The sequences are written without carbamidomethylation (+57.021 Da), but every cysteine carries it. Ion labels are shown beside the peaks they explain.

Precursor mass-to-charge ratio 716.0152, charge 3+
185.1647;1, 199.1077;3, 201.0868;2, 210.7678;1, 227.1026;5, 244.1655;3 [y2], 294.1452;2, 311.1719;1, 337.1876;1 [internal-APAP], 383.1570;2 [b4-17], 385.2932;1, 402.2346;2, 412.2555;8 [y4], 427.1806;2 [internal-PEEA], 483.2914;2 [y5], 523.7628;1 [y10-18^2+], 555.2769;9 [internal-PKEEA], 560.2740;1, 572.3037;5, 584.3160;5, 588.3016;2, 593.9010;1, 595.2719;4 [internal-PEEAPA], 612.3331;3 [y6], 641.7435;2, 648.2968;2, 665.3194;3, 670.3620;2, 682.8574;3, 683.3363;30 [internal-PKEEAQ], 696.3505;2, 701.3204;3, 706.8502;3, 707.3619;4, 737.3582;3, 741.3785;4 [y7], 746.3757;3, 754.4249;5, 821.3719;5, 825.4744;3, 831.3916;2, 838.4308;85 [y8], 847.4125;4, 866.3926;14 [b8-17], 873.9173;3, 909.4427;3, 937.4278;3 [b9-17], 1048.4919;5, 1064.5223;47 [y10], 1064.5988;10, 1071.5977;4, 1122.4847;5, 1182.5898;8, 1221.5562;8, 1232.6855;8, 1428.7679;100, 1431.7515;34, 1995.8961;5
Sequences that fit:
- QAAEPKEEAQPEPEEAPAPK (confidence 90%)
Formula: C92H144N24O35; Calculated monoisotopic mass: 2145.0226 Da; Error: +0.5 ppm; Bonds covered: 7 of 19; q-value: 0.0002; Protein match: Uncharacterized protein (CHLRE_02g081250v5, A0A2K3E0L8); Residues: 365-384; Organism: Chlamydomonas reinhardtii; Residues the ladder does not order: Q1-Q10, P11-E12, P17-A18, P19-K20

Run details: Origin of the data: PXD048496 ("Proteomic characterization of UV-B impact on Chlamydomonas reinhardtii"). Sampled organism(s): Chlamydomonas reinhardtii. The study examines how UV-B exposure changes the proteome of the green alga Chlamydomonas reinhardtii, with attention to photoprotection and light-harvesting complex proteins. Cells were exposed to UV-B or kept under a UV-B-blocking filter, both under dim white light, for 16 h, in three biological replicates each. The sample: material: cells, membrane-enriched pellet; treatment: control (UV-B blocked); time: 16 h; medium: High Salt Medium. Digestion enzyme: trypsin. These spectra were measured on Q Exactive HF.